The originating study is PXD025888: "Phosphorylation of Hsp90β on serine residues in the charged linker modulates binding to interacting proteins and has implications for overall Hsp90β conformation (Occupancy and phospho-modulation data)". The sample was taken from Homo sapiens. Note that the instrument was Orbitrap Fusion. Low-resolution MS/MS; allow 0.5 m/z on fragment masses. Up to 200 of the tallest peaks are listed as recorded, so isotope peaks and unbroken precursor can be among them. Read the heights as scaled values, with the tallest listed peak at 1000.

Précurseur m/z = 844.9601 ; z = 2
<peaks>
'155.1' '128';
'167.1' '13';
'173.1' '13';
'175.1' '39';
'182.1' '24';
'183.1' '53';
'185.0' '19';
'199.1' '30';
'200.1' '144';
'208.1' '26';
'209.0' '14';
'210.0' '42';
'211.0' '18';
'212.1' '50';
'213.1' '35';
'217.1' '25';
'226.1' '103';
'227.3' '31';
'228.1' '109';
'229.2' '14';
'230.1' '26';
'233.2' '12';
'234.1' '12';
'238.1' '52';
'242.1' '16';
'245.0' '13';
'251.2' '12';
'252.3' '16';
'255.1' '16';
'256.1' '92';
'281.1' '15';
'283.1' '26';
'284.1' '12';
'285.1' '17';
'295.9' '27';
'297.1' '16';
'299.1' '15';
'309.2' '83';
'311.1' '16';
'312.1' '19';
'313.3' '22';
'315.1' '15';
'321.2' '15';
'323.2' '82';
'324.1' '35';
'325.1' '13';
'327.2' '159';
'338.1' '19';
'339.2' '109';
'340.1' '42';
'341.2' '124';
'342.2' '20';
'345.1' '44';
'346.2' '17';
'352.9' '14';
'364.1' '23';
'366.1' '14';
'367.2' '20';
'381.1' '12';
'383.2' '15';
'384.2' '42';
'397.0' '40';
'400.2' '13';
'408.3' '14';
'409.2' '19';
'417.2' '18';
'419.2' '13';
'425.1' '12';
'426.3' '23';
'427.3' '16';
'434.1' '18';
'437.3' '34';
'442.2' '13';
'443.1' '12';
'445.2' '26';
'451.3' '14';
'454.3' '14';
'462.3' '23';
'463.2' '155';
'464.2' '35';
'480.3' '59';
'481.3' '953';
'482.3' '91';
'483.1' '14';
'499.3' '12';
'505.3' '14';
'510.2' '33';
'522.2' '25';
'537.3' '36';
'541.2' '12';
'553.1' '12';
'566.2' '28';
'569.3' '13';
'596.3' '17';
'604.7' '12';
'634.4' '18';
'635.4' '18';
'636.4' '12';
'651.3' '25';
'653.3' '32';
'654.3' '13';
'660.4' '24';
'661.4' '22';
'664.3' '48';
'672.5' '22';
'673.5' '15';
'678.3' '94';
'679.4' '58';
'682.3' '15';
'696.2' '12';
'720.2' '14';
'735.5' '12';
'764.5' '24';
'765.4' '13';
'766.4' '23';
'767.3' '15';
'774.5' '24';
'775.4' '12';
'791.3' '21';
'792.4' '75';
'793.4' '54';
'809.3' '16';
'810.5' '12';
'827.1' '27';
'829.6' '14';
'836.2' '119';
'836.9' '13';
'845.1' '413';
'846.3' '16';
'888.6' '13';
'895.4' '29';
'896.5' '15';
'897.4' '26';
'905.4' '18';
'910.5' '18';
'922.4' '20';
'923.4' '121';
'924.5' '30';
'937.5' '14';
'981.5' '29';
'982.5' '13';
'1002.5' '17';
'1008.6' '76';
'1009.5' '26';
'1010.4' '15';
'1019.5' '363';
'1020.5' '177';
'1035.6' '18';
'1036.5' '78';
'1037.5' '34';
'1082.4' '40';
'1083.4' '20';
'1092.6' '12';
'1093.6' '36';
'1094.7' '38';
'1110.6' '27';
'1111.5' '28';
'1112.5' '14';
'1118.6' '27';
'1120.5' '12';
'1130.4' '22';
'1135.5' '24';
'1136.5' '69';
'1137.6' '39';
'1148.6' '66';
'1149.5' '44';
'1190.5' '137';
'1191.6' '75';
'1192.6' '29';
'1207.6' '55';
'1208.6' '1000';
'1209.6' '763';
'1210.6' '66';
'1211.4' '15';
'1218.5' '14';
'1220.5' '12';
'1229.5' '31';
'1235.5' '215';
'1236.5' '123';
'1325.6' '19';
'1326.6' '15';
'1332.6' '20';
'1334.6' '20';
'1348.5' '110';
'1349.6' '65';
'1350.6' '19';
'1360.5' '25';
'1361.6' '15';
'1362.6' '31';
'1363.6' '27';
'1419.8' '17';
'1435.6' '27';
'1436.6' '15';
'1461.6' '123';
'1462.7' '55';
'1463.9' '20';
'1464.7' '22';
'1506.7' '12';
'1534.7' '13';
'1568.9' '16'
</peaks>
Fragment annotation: b11 (1208.6), y5 (481.3), b11 isotope (1209.6), b9-NH3 (1019.5), b9-NH3 isotope (1020.5), y3 (327.2), y5-H2O (463.2), b11-H2O (1190.5), y1 (155.1), b8 (923.4), prec-H2O 2+ (836.2), b3 (339.2), y2 (226.1), y5 isotope (482.3), y3-H2O (309.2), b9 (1036.5), a9 (1008.6), b7 (792.4), b6 (679.4), y4 (384.2), b10 (1093.6), b9 isotope (1037.5), y7 (653.3), b13 (1362.6), b8 isotope (924.5), a8 (895.4), b5 (566.2), b13 isotope (1363.6), y2-H2O (208.1), y9 (897.4), a6 (651.3), a7 (764.5), b7-H2O (774.5), y8 (766.4), y8 isotope (767.3), y7 isotope (654.3)
Top hit: R(+10)GDINLLMLGDPGTAK(+8)
Est. probability: 99%
Mods: a heavy SILAC label on R1 and a heavy SILAC label on K16; Formula: C59[13C]12H123N15[15N]6O23S; Share of listed intensity explained: 50%; Bond coverage: 12 of 15